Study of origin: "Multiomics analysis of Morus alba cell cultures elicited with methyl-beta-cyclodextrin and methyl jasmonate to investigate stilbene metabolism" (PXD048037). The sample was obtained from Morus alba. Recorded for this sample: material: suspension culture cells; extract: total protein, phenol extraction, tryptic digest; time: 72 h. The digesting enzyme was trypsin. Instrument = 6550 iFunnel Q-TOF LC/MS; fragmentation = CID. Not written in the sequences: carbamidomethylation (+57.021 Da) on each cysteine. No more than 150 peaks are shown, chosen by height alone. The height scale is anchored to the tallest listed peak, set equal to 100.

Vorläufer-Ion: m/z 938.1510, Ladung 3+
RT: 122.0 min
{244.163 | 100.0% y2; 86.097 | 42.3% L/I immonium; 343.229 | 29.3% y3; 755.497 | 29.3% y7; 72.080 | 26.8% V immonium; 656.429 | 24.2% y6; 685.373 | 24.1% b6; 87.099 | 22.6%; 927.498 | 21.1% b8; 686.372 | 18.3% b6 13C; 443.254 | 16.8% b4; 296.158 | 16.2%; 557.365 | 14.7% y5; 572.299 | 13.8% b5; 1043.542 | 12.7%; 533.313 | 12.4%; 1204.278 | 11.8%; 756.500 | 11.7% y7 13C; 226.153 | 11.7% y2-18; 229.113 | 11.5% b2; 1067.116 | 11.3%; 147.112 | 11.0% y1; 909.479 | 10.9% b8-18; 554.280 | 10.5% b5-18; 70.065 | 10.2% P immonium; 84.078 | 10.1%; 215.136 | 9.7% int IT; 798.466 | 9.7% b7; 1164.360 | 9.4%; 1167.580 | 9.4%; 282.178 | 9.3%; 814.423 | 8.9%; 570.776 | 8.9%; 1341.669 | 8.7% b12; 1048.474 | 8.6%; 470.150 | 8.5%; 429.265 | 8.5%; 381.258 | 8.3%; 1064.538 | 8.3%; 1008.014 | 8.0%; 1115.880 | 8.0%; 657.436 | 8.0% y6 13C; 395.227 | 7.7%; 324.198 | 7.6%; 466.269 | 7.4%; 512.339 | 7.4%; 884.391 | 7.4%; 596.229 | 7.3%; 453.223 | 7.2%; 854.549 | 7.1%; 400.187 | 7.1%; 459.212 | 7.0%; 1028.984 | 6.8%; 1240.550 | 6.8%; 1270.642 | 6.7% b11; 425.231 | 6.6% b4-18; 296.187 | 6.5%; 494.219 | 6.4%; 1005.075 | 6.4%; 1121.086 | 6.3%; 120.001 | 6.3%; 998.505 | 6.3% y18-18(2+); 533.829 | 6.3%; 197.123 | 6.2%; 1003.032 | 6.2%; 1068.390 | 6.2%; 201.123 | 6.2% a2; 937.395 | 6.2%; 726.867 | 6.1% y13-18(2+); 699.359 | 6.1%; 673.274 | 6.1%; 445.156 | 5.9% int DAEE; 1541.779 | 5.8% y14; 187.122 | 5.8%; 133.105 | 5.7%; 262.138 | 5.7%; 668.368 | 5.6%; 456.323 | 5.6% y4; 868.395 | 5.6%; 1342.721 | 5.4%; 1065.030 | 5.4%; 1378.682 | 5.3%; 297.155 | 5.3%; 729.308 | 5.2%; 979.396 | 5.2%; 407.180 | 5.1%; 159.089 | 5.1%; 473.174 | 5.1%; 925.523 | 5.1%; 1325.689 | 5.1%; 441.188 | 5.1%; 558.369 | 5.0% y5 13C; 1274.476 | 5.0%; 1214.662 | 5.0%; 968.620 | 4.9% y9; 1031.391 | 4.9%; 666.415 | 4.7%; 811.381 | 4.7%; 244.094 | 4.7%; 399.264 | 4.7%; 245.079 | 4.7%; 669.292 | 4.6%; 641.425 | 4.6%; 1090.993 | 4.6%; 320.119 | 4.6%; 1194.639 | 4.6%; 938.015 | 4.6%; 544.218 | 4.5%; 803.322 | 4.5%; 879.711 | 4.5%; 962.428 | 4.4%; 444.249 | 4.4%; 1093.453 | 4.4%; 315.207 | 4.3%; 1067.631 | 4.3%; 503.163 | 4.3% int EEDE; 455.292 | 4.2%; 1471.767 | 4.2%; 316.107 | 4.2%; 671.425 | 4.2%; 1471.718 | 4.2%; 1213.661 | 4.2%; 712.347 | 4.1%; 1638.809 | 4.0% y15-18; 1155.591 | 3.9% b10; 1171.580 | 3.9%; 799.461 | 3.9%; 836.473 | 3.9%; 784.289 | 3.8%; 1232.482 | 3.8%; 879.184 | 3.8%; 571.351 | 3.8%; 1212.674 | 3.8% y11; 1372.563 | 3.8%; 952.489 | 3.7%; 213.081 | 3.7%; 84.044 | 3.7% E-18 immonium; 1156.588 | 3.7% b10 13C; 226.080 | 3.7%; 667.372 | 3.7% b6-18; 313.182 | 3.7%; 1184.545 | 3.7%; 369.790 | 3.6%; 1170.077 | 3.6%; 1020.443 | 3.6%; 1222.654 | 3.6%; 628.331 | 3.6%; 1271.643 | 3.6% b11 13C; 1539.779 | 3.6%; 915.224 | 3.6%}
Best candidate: LDITELLEDLDAEEDENVVVTLVPK selected as M+1
P(correct): 70%
Close rivals: LDITELLEDLDAEEDEN(+0.98)VVVTLVPK 15%; none of these 15%
The 1 Da shift has two readings: isotope or deamidation.